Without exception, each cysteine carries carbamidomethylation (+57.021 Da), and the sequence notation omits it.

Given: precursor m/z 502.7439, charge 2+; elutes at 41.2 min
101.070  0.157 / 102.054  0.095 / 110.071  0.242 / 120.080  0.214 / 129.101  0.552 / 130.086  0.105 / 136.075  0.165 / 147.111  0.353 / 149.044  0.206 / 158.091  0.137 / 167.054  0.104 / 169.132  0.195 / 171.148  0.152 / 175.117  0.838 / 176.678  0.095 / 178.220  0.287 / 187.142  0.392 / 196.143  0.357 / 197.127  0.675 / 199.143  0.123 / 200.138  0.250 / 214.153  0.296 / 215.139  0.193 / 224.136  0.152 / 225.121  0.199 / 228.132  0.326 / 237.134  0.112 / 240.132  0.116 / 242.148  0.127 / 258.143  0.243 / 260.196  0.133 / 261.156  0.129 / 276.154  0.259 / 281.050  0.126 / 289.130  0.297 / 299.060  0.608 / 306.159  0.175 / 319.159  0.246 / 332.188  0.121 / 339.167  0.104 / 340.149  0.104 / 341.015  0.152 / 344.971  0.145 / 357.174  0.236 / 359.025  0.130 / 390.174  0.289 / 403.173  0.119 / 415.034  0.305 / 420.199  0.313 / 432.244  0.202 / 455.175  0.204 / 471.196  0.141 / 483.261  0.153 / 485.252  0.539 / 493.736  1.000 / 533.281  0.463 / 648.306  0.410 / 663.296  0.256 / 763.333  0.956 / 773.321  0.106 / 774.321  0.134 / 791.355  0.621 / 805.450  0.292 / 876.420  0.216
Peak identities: 175.117: y1 | 306.159: y2 | 420.199: y3 | 533.281: y4 | 648.306: y5 | 763.333: y6 | 876.420: y7 | 242.148: b2 | 357.174: b3 | 158.091: y1-NH3 | 289.130: y2-NH3 | 403.173: y3-NH3 | 224.136: b2-H2O | 225.121: b2-NH3 | 339.167: b3-H2O | 340.149: b3-NH3 | 455.175: b4-NH3 | 101.070: a1 | 214.153: a2 | 493.736: prec-H2O++
Leading candidate: QLDDLNMR (99%)
Error: -2.4 ppm | Explained intensity: 38% | Bond coverage: 7 of 7 | Source protein: Utrophin (UTRN, P46939) | Location: 2773-2780 | Organism: Homo sapiens | Precursor neutral mass: 1003.473 Da | Residues whose order the peaks leave open: none

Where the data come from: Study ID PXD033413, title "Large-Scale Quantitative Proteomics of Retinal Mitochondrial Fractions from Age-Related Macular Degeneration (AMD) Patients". Sample from Homo sapiens. Conditions of this sample: material: retinal pigment epithelium, organelle-enriched fraction; clinical group: early AMD (Minnesota Grading System stage 2). Enzyme: trypsin. Instrument of acquisition: Orbitrap Fusion Lumos.